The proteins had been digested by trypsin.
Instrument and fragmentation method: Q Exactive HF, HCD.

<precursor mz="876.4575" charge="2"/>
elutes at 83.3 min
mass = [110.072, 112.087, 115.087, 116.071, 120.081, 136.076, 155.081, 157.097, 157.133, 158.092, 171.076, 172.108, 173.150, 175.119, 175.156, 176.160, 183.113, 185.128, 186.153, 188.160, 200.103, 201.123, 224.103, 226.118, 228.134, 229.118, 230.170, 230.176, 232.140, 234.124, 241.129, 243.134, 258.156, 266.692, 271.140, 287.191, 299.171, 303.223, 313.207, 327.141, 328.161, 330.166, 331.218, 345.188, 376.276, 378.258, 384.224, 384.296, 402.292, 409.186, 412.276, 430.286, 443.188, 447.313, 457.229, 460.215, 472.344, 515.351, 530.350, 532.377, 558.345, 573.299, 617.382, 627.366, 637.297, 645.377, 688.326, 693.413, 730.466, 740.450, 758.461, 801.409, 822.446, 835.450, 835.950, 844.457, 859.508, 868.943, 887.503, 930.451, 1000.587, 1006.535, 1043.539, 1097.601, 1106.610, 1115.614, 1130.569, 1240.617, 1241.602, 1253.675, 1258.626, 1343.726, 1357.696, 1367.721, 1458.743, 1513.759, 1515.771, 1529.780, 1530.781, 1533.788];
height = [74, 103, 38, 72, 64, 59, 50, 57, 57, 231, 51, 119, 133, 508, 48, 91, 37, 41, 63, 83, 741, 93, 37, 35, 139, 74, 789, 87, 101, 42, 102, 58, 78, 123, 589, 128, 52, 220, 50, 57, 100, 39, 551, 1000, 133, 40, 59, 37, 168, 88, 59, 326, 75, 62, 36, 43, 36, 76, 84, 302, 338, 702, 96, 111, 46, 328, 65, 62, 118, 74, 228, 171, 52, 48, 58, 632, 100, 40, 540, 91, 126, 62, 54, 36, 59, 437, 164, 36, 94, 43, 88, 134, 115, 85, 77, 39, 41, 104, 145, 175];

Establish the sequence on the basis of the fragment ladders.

The precursor ion at m/z 876.4575 carries charge 2+, so its neutral mass is 1750.900 Da.

From the C-terminus, the y series, with water plus one proton (19.018) as its origin:
y1 175.119: +156.101 = R
y3 409.186: +234.067 = a gap that may be M(+15.99) + S (this step gives no order)
y5 637.297: +228.111 = a gap that may be D + L/I, or E + V, or M + P (this step gives no order)
Whole peptide (MH+) minus the last y ion: 1114.61 = unidentified residues

b ladder, read from the N-terminal end, beginning with a proton (1.007):
b1 331.218: +330.211 = T with the terminal +229.16
b2 430.286: +99.068 = V
b3 558.345: +128.059 = Q
b4 645.377: +87.032 = S
b5 758.461: +113.084 = L/I
b6 887.503: +129.042 = E
b7 1000.587: +113.084 = L/I
b8 1115.614: +115.027 = D
b10 1343.726: +228.112 = a gap that may be D + L/I, or E + V, or M + P (this step gives no order)
What is left from the last b ion to MH+ less water: 390.17 = unidentified residues

Result: (tmt)-TVQSLELD(228.112 Da)(234.067 Da)R, incomplete where a mass is shown. Any L could be I.

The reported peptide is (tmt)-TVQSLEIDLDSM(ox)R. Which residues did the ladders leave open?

- LD: calculated 228.111, observed 228.112
- SM(ox): calculated 234.067, observed 234.067
The whole peptide comes to 1750.897 Da, against 1750.900 measured.

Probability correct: 0.99
Annotation:
ion	m/z
imm. R-NH3	112.087
y1-NH3	158.092
y1	175.119
whole tag	230.170
y2-CH4SO	258.156
a1	303.223
int(SLE)	330.166
b1	331.218
y3-CH4SO	345.188
a2	402.292
y3	409.186
b2-H2O	412.276
b2	430.286
int(IDLD)	457.229
y4-CH4SO	460.215
a3	530.350
b3	558.345
y5-CH4SO	573.299
a4	617.382
b4-H2O	627.366
y5	637.297
b4	645.377
y6-CH4SO	688.326
a5	730.466
b5-H2O	740.450
b5	758.461
y7-CH4SO	801.409
precursor-CH4SO++	844.457
a6	859.508
b6	887.503
y8-CH4SO	930.451
b7	1000.587
y9-CH4SO	1043.539
b8-H2O	1097.601
b8	1115.614
y10-CH4SO	1130.569
y11-CH4SO	1258.626
b10	1343.726
y12-CH4SO	1357.696